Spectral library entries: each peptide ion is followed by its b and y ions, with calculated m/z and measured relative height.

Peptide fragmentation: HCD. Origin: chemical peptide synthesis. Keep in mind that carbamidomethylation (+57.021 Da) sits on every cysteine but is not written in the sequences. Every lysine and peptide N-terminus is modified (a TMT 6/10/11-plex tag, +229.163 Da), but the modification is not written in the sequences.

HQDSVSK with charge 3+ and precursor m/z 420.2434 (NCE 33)
184.118 / 40 "b1++"
232.158 / 20 "y2++"
248.147 / 120 "b2++"
305.661 / 540 "b3++"
349.177 / 350 "b4++"
367.229 / 300 "b1"
376.276 / 280 "y1"
463.308 / 1000 "y2"
495.288 / 50 "b2"
562.376 / 140 "y3"
610.315 / 100 "b3"
649.408 / 100 "y4"
697.347 / 120 "b4"
764.435 / 30 "y5"

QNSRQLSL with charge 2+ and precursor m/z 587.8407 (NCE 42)
132.102 / 282 "y1"
219.134 / 662 "y2"
358.206 / 1000 "b4++"
422.235 / 578 "b5++"
472.272 / 704 "b2"
478.777 / 338 "b6++"
522.293 / 704 "b7++"
559.304 / 690 "b3"
616.378 / 113 "y5"
703.410 / 169 "y6"
715.405 / 352 "b4"
817.453 / 423 "y7"
843.463 / 70 "b5"

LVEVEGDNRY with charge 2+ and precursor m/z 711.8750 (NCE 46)
182.081 / 30 "y1"
338.182 / 80 "y2"
343.254 / 760 "b1"
442.323 / 470 "b2"
452.225 / 760 "y3"
567.252 / 20 "y4"
571.365 / 1000 "b3"
624.274 / 130 "y5"
670.434 / 210 "b4"
753.316 / 20 "y6"
799.476 / 90 "b5"
852.385 / 70 "y7"
856.498 / 50 "b6"
971.525 / 80 "b7"
981.427 / 30 "y8"
1080.496 / 30 "y9"
1085.568 / 50 "b8"

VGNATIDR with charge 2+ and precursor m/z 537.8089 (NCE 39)
175.119 / 1000 "y1"
290.146 / 20 "y2"
329.239 / 140 "b1"
386.260 / 50 "b2"
403.230 / 20 "y3"
500.303 / 130 "b3"
504.278 / 30 "y4"
571.340 / 210 "b4"
575.315 / 60 "y5"
672.388 / 300 "b5"
689.358 / 30 "y6"
746.379 / 280 "y7"
785.472 / 70 "b6"
900.499 / 340 "b7"

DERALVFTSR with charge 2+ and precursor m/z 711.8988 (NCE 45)
175.119 / 1000 "y1"
262.151 / 140 "y2"
345.197 / 310 "b1"
363.199 / 80 "y3"
407.735 / 80 "b5++"
457.269 / 70 "b6++"
474.240 / 90 "b2"
475.283 / 80 "y8++"
510.267 / 150 "y4"
530.803 / 110 "b7++"
539.804 / 280 "y9++"
609.336 / 130 "y5"
624.843 / 40 "b9++"
630.341 / 70 "b3"
722.420 / 140 "y6"
793.457 / 220 "y7"
814.462 / 60 "b5"
913.530 / 40 "b6"

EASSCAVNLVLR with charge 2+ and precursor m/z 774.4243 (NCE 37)
175.119 / 950 "y1"
288.203 / 140 "y2"
359.213 / 750 "b1"
387.271 / 120 "y3"
430.250 / 310 "b2"
500.355 / 120 "y4"
517.282 / 210 "b3"
604.314 / 150 "b4"
614.398 / 130 "y5"
713.467 / 100 "y6"
764.345 / 380 "b5"
784.504 / 150 "y7"
835.382 / 1000 "b6"
934.450 / 490 "b7"
944.535 / 140 "y8"
1031.567 / 240 "y9"
1048.493 / 690 "b8"
1118.599 / 380 "y10"
1161.577 / 310 "b9"
1189.636 / 700 "y11"
1260.646 / 150 "b10"

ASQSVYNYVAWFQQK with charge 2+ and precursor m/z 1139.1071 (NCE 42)
301.207 / 540 "b1"
376.276 / 500 "y1"
388.239 / 450 "b2"
504.334 / 350 "y2"
516.298 / 660 "b3"
603.330 / 1000 "b4"
632.393 / 260 "y3"
702.398 / 630 "b5"
779.461 / 230 "y4"
865.462 / 320 "b6"
965.541 / 120 "y5"
979.505 / 540 "b7"
1036.578 / 120 "y6"
1135.646 / 30 "y7"
1142.568 / 180 "b8"
1241.636 / 100 "b9"
1312.673 / 70 "b10"

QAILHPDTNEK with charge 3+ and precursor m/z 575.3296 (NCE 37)
358.229 / 90 "b1"
376.276 / 260 "y1"
396.750 / 100 "b5++"
429.266 / 290 "b2"
466.748 / 250 "y6++"
502.790 / 90 "b7++"
505.318 / 170 "y2"
535.277 / 20 "y7++"
542.350 / 670 "b3"
553.314 / 30 "b8++"
610.335 / 10 "b9++"
619.361 / 180 "y3"
655.434 / 1000 "b4"
674.857 / 10 "b10++"
720.409 / 360 "y4"
792.493 / 230 "b5"
835.436 / 250 "y5"
932.489 / 430 "y6"
1069.548 / 10 "y7"